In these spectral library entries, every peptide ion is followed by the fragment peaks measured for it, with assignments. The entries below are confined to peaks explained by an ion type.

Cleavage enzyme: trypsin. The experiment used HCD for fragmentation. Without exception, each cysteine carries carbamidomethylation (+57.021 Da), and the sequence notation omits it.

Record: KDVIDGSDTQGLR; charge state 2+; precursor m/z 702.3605
175.119; 41 [y1]
226.118; 26 [b2-H2O]
227.102; 7 [b2-NH3]
244.128; 33 [b2]
343.198; 31 [b3]
428.283; 7 [a4]
456.279; 15 [b4]
571.310; 24 [b5]
574.333; 33 [y5]
830.382; 15 [b8]
833.411; 79 [y8]
948.437; 100 [y9]
1061.521; 59 [y10]
1160.586; 39 [y11]
1275.608; 46 [y12]
Estimated confidence: 99%

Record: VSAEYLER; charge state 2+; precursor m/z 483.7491
131.081; 4 [int SA-CO]
136.075; 46 [imm. Y]
159.076; 7 [int SA]
159.113; 30 [a2]
169.097; 14 [b2-H2O]
173.092; 13 [int AE-CO]
175.119; 36 [y1]
187.108; 25 [b2]
201.086; 4 [int AE]
215.139; 7 [int LE-CO]
240.133; 13 [b3-H2O]
243.133; 4 [int LE]
258.144; 5 [b3]
288.119; 5 [int SAE]
304.160; 7 [y2]
387.190; 4 [b4]
417.245; 5 [y3]
580.307; 42 [y4]
709.351; 30 [y5]
780.388; 73 [y6]
849.403; 12 [y7-H2O]
867.421; 100 [y7]
Estimated confidence: 99%

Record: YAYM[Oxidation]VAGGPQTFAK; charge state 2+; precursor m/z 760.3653
120.081; 38 [imm. F]
129.102; 90 [y1-H2O]
130.086; 27 [y1-NH3]
136.075; 90 [imm. Y]
147.112; 51 [y1]
201.123; 69 [y2-NH3]
207.112; 17 [a2]
212.103; 18 [int GGP]
235.106; 25 [b2]
398.169; 27 [b3]
691.381; 16 [y6]
728.367; 19 [precursor-CH4SO(2+)]
748.399; 18 [y7]
751.352; 62 [precursor-H2O(2+)]
805.419; 65 [y8]
876.456; 100 [y9]
975.523; 61 [y10]
1122.555; 16 [y11]
Estimated confidence: 99%

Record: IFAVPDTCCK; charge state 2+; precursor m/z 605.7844
120.081; 39 [imm. F]
129.102; 65 [y1-H2O]
130.087; 14 [y1-NH3]
147.113; 25 [y1]
233.165; 41 [a2]
261.160; 55 [b2]
307.144; 6 [y2]
332.197; 55 [b3]
390.655; 7 [y6(2+)]
467.174; 6 [y3]
568.221; 18 [y4]
780.301; 100 [y6]
879.373; 9 [y7]
950.408; 21 [y8]
Estimated confidence: 99%